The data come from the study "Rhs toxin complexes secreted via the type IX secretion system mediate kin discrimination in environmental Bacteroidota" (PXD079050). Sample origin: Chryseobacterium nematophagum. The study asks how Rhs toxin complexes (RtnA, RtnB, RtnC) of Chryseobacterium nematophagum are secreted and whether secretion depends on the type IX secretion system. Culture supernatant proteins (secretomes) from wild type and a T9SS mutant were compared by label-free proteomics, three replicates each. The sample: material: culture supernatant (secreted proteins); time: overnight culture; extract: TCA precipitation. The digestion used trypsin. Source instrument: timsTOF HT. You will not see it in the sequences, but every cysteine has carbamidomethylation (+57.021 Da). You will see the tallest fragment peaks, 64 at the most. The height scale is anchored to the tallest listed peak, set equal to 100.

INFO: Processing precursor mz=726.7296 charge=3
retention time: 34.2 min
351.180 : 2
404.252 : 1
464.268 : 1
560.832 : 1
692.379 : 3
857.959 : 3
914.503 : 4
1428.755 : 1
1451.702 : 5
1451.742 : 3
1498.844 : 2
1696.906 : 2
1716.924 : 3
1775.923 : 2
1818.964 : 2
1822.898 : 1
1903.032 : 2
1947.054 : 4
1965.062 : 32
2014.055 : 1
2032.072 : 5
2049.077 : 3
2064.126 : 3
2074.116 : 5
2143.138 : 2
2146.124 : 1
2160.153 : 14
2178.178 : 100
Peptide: NVHLSEIHELRDFAIKEK
Probability: 0.90
Close rivals: none
Monoisotopic mass: 2177.1593 Da
Mass error: +3.5 ppm
Intensity explained: 78%
Backbone bonds with an ion: 8 of 17
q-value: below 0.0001
From protein: Phosphoribosylamine--glycine ligase (purD, A0A3M7LCL0)
Neutral mass: 2177.167 Da
Interpreted peaks: 404.25 (y3) | 1498.84 (y12) | 857.96 (y14(2+)) | 914.50 (y15(2+)) | 1965.06 (y16) | 2064.13 (y17) | 351.18 (b3) | 464.27 (b4) | 1903.03 (b16) | 2032.07 (b17) | 1696.91 (y14-H2O) | 1947.05 (y16-H2O) | 2014.06 (b17-H2O) | 2178.18 (p)